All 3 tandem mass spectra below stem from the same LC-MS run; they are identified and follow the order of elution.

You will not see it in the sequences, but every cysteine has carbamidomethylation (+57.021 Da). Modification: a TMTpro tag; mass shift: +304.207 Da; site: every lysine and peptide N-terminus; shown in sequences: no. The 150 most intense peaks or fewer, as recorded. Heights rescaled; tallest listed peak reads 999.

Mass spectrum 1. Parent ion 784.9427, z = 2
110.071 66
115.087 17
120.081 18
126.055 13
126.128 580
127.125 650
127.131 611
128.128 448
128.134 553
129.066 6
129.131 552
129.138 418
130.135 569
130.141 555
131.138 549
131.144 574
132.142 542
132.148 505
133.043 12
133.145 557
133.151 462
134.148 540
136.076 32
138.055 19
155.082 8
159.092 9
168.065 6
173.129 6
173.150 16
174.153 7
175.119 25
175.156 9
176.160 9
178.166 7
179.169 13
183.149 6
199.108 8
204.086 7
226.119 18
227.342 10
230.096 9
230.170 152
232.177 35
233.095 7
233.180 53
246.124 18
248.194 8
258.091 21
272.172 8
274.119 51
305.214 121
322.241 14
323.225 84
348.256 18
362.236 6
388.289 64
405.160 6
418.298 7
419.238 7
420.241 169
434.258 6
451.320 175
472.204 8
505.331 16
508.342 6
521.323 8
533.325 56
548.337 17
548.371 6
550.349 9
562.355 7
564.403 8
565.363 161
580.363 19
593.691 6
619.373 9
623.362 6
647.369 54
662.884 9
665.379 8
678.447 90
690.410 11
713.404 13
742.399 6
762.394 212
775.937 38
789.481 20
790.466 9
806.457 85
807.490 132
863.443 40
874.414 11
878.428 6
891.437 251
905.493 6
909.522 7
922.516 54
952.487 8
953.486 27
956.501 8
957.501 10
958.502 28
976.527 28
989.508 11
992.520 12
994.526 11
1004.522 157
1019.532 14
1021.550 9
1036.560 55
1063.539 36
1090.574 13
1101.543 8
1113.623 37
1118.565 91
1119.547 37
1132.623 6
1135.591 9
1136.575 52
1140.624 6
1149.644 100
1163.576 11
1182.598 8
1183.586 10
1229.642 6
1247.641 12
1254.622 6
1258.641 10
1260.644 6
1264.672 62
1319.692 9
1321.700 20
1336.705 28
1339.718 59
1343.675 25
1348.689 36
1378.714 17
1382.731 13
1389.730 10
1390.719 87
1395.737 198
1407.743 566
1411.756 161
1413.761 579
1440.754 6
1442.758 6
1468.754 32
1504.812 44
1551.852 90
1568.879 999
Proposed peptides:
  DLNDEINK [very strong, 99%]
Modifications: only the fixed ones; Formula: C55[13C]14H115N13[15N]4O23; Precursor error: +0.4 ppm; Matched intensity: 77%; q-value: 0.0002; Measured neutral mass: 1567.871 Da
Ions assigned: 126.13 reporter ion, 127.13 reporter ion, 127.13 reporter ion, 128.13 reporter ion, 128.13 reporter ion, 129.13 reporter ion, 129.14 reporter ion, 130.14 reporter ion, 130.14 reporter ion, 131.14 reporter ion, 131.14 reporter ion, 132.14 reporter ion, 132.15 reporter ion, 133.15 reporter ion, 133.15 reporter ion, 134.15 reporter ion, 305.21 whole tag, 420.24 b1, 451.32 y1, 472.20 LNDE internal, 505.33 a2, 533.33 b2, 548.34 y2-NH3, 565.36 y2, 619.37 a3, 647.37 b3, 678.45 y3, 762.39 b4, 775.94 prec-H2O++, 789.48 y4-H2O, 790.47 y4-NH3, 807.49 y4, 863.44 a5, 874.41 b5-NH3, 891.44 b5, 905.49 y5-NH3, 922.52 y5, 976.53 a6, 1004.52 b6, 1019.53 y6-NH3, 1036.56 y6, 1090.57 a7, 1101.54 b7-NH3, 1118.57 b7, 1132.62 y7-NH3, 1149.64 y7, 1568.88 prec

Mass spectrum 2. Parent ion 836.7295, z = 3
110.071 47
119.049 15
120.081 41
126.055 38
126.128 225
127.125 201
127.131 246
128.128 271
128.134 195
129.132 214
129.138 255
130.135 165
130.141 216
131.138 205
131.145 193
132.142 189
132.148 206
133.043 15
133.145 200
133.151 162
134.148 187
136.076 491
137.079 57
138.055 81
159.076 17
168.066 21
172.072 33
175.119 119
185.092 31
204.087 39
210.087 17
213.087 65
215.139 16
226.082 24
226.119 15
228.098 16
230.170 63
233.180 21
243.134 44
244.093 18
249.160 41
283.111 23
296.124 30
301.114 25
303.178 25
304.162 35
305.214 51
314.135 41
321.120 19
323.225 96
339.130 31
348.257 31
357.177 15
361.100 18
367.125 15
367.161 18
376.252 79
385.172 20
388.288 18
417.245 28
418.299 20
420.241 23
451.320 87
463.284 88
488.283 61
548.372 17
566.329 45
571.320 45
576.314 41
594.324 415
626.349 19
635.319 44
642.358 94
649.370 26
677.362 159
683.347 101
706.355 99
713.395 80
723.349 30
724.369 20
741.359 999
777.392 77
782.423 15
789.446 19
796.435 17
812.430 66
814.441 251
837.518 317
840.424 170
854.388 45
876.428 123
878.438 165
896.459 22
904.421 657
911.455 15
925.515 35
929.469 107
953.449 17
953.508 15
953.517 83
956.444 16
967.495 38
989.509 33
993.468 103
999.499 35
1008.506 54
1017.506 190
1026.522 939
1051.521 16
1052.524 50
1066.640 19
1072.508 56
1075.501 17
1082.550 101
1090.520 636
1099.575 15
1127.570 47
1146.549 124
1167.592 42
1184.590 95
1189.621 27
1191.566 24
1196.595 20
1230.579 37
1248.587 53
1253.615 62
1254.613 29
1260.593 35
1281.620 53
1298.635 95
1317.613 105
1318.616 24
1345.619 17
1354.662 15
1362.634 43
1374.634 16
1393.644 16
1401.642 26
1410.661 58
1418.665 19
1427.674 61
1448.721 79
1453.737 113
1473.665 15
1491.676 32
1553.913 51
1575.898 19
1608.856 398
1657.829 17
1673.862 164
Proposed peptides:
  ASMM(+15.99)YLENGTPDTAAM(+15.99)ALER [very strong, 99%]
Modifications: oxidation on M4 and oxidation on M16; Formula: C98[13C]7H171N25[15N]2O37S3; Precursor error: -0.0 ppm; Matched intensity: 79%; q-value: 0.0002; Measured neutral mass: 2507.167 Da
Ions assigned: 126.13 reporter ion, 127.13 reporter ion, 127.13 reporter ion, 128.13 reporter ion, 128.13 reporter ion, 129.13 reporter ion, 129.14 reporter ion, 130.14 reporter ion, 130.14 reporter ion, 131.14 reporter ion, 131.15 reporter ion, 132.14 reporter ion, 132.15 reporter ion, 133.15 reporter ion, 133.15 reporter ion, 134.15 reporter ion, 136.08 imm Y, 137.08 imm Y 13C, 159.08 GT internal, 172.07 NG internal, 175.12 y1, 185.09 PD-CO internal, 213.09 PD internal, 215.14 LE-CO internal, 226.08 EN-H2O internal, 243.13 LE internal, 244.09 EN internal, 296.12 TPD-H2O internal, 301.11 ENG internal, 304.16 y2, 305.21 whole tag, 314.14 TPD internal, 348.26 a1, 357.18 LEN internal, 376.25 b1, 385.17 PDTA internal, 417.25 y3, 463.28 b2, 488.28 y4, 566.33 a3, 571.32 y5-CH4SO, 576.31 b3-H2O, 594.32 b3, 635.32 y5, 642.36 y6-CH4SO, 677.36 b4-CH4SO, 706.36 y6, 713.40 y7-CH4SO, 723.35 b4-H2O, 741.36 b4, 777.39 y7, 814.44 y8-CH4SO, 840.42 b5-CH4SO, 876.43 a5, 878.44 y8, 904.42 b5, 929.47 y9-CH4SO, 953.51 b6-CH4SO, 989.51 a6, 993.47 y9, 999.50 b6-H2O, 1017.51 b6, 1026.52 y10-CH4SO, 1072.51 y10-H2O, 1082.55 b7-CH4SO, 1090.52 y10, 1127.57 y11-CH4SO, 1146.55 b7, 1184.59 y12-CH4SO, 1191.57 y11, 1196.60 b8-CH4SO, 1230.58 y12-H2O, 1248.59 y12, 1253.62 b9-CH4SO, 1254.61 b9-CH4SO 13C, 1260.59 b8, 1298.64 y13-CH4SO, 1317.61 b9, 1318.62 b9 13C, 1354.66 b10-CH4SO, 1362.63 y13, 1401.64 b10-NH3, 1418.67 b10, 1427.67 y14-CH4SO, 1473.67 y14-H2O, 1491.68 y14

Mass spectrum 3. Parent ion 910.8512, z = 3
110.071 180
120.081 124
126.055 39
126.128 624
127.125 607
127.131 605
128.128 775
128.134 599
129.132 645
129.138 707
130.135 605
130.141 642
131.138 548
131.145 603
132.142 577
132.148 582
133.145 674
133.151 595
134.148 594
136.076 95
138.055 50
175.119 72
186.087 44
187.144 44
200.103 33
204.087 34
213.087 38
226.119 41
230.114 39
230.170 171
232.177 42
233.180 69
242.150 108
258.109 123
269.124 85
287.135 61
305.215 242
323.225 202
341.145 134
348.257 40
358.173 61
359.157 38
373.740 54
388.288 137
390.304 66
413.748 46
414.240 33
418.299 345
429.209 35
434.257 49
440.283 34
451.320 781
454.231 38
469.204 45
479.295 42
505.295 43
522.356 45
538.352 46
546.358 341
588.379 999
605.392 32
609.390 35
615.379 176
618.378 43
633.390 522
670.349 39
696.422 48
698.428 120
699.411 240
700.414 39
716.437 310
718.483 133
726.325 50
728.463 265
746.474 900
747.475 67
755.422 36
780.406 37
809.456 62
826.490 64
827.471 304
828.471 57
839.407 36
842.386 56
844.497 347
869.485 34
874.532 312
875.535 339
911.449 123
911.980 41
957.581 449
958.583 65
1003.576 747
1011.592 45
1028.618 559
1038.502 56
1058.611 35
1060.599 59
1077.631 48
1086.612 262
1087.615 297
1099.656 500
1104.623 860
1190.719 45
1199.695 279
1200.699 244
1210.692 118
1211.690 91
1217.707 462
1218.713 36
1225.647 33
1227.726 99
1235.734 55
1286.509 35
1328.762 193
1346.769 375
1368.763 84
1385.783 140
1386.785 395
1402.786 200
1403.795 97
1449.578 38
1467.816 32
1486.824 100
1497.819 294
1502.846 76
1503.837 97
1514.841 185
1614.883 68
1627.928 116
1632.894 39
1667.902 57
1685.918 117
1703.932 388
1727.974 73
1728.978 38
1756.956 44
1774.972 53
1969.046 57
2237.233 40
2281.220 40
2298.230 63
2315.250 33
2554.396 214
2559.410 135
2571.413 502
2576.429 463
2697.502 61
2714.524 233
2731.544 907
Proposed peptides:
  LQSIQETLQGTQAALQQHK [very strong, 99%]
Modifications: only the fixed ones; Formula: C106[13C]14H202N30[15N]4O37; Precursor error: -0.1 ppm; Matched intensity: 76%; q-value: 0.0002; From protein: Myosin phosphatase Rho interacting protein (Mprip, A0A0G2JUR5); Measured neutral mass: 2729.532 Da
Ions assigned: 110.07 imm H, 126.13 reporter ion, 127.13 reporter ion, 127.13 reporter ion, 128.13 reporter ion, 128.13 reporter ion, 129.13 reporter ion, 129.14 reporter ion, 130.14 reporter ion, 130.14 reporter ion, 131.14 reporter ion, 131.15 reporter ion, 132.14 reporter ion, 132.15 reporter ion, 133.15 reporter ion, 133.15 reporter ion, 134.15 reporter ion, 186.09 QG internal, 200.10 QA internal, 230.11 TQ internal, 242.15 IQ internal, 258.11 QE internal, 269.12 QGT-H2O internal, 287.14 QGT internal, 305.22 whole tag, 341.15 QET-H2O internal, 358.17 GTQA internal, 359.16 QET internal, 390.30 a1, 414.24 y4-NH3++, 418.30 b1, 451.32 y1, 479.30 y5++, 546.36 b2, 588.38 y2, 605.39 a3, 615.38 b3-H2O, 633.39 b3, 698.43 y3-H2O, 699.41 y3-NH3, 700.41 y3-NH3 13C, 716.44 y3, 718.48 a4, 728.46 b4-H2O, 746.47 b4, 747.48 b4 13C, 826.49 y4-H2O, 827.47 y4-NH3, 828.47 y4-NH3 13C, 844.50 y4, 874.53 b5, 875.54 b5 13C, 957.58 y5, 958.58 y5 13C, 1003.58 b6, 1011.59 y6-NH3, 1028.62 y6, 1086.61 b7-H2O, 1087.62 b7-H2O 13C, 1099.66 y7, 1104.62 b7, 1199.70 b8-H2O, 1200.70 b8-H2O 13C, 1210.69 y8-NH3, 1211.69 y8-NH3 13C, 1217.71 b8, 1218.71 b8 13C, 1328.76 y9, 1368.76 y10-NH3, 1385.78 y10, 1402.79 b10, 1403.80 b10 13C, 1503.84 b11, 1685.92 b13-NH3, 1727.97 y13, 1728.98 y13 13C, 1756.96 b14-NH3

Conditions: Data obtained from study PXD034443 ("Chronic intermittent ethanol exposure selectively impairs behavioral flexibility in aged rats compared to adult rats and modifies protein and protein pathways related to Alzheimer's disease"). Species of origin: Rattus norvegicus. The sample: material: hippocampus; time: young adult (8 weeks old at start); tmt mix: ethanol gavage and water gavage rats; fraction: 16. The proteins were cleaved with trypsin. Mass spectrometer: Q Exactive HF.